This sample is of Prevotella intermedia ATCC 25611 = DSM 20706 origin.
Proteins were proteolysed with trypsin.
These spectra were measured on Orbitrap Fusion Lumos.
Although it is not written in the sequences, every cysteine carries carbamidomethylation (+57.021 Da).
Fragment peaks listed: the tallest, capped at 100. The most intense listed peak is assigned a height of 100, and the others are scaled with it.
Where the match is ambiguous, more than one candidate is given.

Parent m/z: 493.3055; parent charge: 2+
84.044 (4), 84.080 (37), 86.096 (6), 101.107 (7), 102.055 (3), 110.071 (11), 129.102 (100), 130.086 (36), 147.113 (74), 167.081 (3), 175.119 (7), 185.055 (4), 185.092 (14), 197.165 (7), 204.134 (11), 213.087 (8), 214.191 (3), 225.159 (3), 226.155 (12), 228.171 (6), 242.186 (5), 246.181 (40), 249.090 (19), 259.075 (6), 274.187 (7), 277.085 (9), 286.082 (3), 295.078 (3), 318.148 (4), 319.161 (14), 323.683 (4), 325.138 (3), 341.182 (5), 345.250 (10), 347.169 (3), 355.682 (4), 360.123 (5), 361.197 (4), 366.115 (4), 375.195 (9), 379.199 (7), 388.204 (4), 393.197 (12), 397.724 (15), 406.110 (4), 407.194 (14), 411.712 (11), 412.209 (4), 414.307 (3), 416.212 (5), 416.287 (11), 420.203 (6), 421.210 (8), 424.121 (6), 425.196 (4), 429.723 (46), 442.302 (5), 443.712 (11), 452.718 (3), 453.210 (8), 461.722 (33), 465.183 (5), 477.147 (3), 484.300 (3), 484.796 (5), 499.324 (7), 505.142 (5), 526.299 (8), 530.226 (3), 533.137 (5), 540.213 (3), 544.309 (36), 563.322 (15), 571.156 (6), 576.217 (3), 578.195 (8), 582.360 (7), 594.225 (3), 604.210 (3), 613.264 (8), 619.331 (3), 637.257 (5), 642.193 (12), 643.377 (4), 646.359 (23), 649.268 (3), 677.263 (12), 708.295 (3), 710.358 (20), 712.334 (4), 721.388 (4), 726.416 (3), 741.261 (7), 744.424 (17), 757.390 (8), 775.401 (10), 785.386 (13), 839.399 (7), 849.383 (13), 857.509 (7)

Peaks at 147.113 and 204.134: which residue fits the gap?
That is a gap of 57.021, so it matches glycine (G) (residue mass 57.021).

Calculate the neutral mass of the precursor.
First m/z − 1.00728, then × 2: 984.596 Da.

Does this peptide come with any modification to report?
Nope.

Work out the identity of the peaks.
{"147.113": "y1", "204.134": "y2", "744.424": "y7", "857.509": "y8", "242.186": "b2", "129.102": "y1-H2O", "130.086": "y1-NH3", "726.416": "y7-H2O", "225.159": "b2-NH3", "101.107": "a1", "214.191": "a2", "484.300": "precursor-H2O(2+)", "484.796": "precursor-NH3(2+)", "84.080": "K-NH3 immonium", "86.096": "L/I immonium"}

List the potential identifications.
KLLDSPKGK, very likely, 85%

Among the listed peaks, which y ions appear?
y1, y2, y7 and y8.

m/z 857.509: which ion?
m/z: 857.509 | Ion: y8 | Description: the last 8 residues (LLDSPKGK), charge 1+

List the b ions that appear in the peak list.
b2.